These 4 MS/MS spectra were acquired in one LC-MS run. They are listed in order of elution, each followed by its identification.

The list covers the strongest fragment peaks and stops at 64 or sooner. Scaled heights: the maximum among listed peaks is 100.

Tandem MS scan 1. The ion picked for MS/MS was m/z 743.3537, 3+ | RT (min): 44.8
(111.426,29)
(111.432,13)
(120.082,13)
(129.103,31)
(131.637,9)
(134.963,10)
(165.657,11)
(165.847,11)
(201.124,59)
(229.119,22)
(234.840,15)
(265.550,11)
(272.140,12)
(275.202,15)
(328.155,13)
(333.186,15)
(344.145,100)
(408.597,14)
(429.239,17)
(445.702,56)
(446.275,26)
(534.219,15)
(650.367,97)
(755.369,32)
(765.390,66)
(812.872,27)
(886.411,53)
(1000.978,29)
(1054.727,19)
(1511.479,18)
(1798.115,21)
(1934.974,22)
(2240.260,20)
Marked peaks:
- y3 +SAR, 333.186
- y4 +I, 446.275
- y6 +GF, 650.367
- y7 +D, 765.390
- y13^2, 755.369
- y14^2 +D, 812.872
- y15^2 +F, 886.411
- b2 +VE, 229.119
- b3 +D, 344.145
- y4-NH3, 429.239
- a2, 201.124
- imm F, 120.082
Candidates:
1. VEDIFDKEDEDKDGFISAR - very strong
Modifications: none; Precursor neutral mass: 2227.039 Da; Residues the ladder does not order: V1-E2, K7-K12, G14-F15, S17-R19

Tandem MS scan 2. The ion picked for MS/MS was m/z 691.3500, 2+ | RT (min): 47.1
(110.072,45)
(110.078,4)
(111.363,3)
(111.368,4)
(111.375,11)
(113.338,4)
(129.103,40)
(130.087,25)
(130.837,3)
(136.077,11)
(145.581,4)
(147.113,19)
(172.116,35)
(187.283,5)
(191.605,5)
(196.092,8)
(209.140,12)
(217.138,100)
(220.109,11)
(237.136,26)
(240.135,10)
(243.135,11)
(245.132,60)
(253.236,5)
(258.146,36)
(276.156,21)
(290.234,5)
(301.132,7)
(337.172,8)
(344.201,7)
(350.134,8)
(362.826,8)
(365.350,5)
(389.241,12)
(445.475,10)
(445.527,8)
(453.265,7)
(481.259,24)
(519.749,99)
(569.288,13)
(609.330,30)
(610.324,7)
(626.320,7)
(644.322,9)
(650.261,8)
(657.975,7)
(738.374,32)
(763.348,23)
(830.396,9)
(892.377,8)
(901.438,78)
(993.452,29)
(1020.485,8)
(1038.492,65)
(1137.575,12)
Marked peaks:
- y1 +K, 147.113
- y2 +E, 276.156
- y3 +L, 389.241
- y5 +GY, 609.330
- y6 +E, 738.374
- y7 +Y, 901.438
- y8 +H, 1038.492
- y8^2, 519.749
- y9 +V, 1137.575
- y9^2, 569.288
- b2 +ML, 245.132
- b3 +V, 344.201
- b4 +H, 481.259
- b5 +Y, 644.322
- b7 +EG, 830.396
- b8 +Y, 993.452
- y1-H2O, 129.103
- y1-NH3, 130.087
- y2-H2O, 258.146
- y8-H2O, 1020.485
- b5-H2O, 626.320
- a2, 217.138
- a4, 453.265
- int(VH-CO), 209.140
- int(VH), 237.136
- int(LE), 243.135
- int(HY), 301.132
- int(YEG), 350.134
- imm H, 110.072
- imm Y, 136.077
Candidates:
1. MLVHYEGYLEK - very strong
Modifications: none; Precursor neutral mass: 1380.685 Da; Residues the ladder does not order: M1-L2

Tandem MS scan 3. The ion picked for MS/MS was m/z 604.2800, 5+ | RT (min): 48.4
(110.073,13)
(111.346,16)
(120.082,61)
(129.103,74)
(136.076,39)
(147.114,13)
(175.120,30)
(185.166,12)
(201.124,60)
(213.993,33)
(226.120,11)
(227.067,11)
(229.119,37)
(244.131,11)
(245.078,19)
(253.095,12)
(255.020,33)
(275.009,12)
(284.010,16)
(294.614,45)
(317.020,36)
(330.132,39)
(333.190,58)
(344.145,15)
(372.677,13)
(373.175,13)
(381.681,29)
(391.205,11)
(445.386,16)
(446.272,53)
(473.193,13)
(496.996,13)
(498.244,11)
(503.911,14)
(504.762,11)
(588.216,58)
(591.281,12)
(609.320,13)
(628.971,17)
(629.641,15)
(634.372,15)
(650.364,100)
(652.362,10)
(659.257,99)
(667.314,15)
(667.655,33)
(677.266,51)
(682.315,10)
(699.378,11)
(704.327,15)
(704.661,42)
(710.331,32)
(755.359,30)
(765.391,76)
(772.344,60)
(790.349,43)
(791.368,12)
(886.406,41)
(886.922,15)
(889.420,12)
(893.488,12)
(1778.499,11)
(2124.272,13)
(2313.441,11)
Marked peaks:
- y1 +R, 175.120
- y3 +SA, 333.190
- y4 +I, 446.272
- y6 +GF, 650.364
- y7 +D, 765.391
- y8 +K, 893.488
- y9^2 +D, 504.762
- y13^2, 755.359
- y13^3, 503.911
- y15^2 +FD, 886.406
- y15^3, 591.281
- y16^3 +I, 628.971
- y17^3 +D, 667.314
- y18^3 +E, 710.331
- b6, 677.266
- b7 +L, 790.349
- b8 +V, 889.420
- y12-H2O^2, 682.315
- b4-H2O, 473.193
- b5-H2O, 588.216
- b5-H2O^2, 294.614
- b6-H2O, 659.257
- b6-H2O^2, 330.132
- b7-H2O, 772.344
- int(IS), 201.124
- int(ED-H2O), 227.067
- int(VE), 229.119
- int(DK), 244.131
- int(ED), 245.078
- int(HD), 253.095
- int(VED), 344.145
- int(DKE), 373.175
- imm H, 110.073
- imm F, 120.082
- y17^3 M+1, 667.655
Candidates:
1. ESHHDALVEDIFDKEDEDKDGFISAR - strong
Modifications: none; Precursor neutral mass: 3016.364 Da; Residues the ladder does not order: E1-A6, F12-D13, K14-E17, G21-F22, S24-A25

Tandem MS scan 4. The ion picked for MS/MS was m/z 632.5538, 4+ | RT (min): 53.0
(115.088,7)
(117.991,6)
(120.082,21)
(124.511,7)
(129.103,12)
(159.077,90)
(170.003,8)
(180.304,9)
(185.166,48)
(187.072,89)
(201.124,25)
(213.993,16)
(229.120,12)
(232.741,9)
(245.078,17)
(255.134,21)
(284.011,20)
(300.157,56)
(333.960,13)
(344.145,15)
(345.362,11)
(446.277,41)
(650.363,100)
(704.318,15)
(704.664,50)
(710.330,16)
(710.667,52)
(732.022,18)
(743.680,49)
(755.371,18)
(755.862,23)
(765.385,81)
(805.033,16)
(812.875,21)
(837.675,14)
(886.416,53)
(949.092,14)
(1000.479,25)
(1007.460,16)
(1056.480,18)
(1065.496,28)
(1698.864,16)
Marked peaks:
- y4, 446.277
- y6 +GF, 650.363
- y7 +D, 765.385
- y13^2, 755.371
- y14^2 +D, 812.875
- y15^2 +F, 886.416
- y17^2 +DI, 1000.479
- y18^3 +E, 710.330
- b2 +DA, 187.072
- b3 +L, 300.157
- y18-NH3^2, 1056.480
- a2, 159.077
- int(IS), 201.124
- int(VE), 229.120
- int(ED), 245.078
- int(VED), 344.145
- imm F, 120.082
Candidates:
1. DALVEDIFDKEDEDKDGFISAR - strong
Modifications: none; Precursor neutral mass: 2526.186 Da; Residues the ladder does not order: D1-A2, D6-I7, K10-K15, G17-F18, I19-R22

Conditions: Sampled organism(s): Homo sapiens. These are HCD spectra.